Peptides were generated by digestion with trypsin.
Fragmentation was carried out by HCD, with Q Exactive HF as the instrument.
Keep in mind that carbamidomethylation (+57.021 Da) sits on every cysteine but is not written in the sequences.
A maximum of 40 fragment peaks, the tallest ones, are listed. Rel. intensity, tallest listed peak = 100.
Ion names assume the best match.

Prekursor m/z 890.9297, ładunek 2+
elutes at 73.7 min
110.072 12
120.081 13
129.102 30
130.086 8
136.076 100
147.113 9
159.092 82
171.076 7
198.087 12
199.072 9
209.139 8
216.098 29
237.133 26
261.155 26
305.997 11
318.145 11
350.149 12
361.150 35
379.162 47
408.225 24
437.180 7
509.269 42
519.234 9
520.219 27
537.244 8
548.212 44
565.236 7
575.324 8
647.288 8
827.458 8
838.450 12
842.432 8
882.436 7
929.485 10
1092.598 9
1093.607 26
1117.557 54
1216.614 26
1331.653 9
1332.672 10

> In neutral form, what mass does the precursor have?
Evaluating 2 × (m/z − 1.00728) gives 1779.845 Da.

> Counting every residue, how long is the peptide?
The peptide is 15 residues long.

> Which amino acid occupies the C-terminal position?
Lysine, symbol K.

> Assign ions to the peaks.
y1 +K	147.113
y2 +N	261.155
y3 +F	408.225
y4 +T	509.269
y7 +YAV	842.432
y8 +S	929.485
y10 +ST	1117.557
y11 +V	1216.614
b2 +QS	216.098
b3 +Y	379.162
b4 +W	565.236
y1-H2O	129.102
y1-NH3	130.086
b2-H2O	198.087
b2-NH3	199.072
b3-H2O	361.150
b4-NH3	548.212
b5-NH3	647.288
a4	537.244
internal YW	350.149
internal SYW	437.180
immonium F	120.081
immonium Y	136.076
immonium W	159.092

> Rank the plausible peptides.
QSYWVSTSYAVTFNK
Assignment confidence: confident

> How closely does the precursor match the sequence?
Calculated m/z: 890.9307; error: -1.1 ppm.

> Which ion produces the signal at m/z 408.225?
m/z 408.225 is identified as y3, representing the last 3 residues (FNK), charge 1+.

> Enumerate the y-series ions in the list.
y1, y2, y3, y4, y7, y8, y10 and y11.

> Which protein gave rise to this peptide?
DUF3298 domain-containing protein (CD630_35800, Q181I4), residues 90 to 104.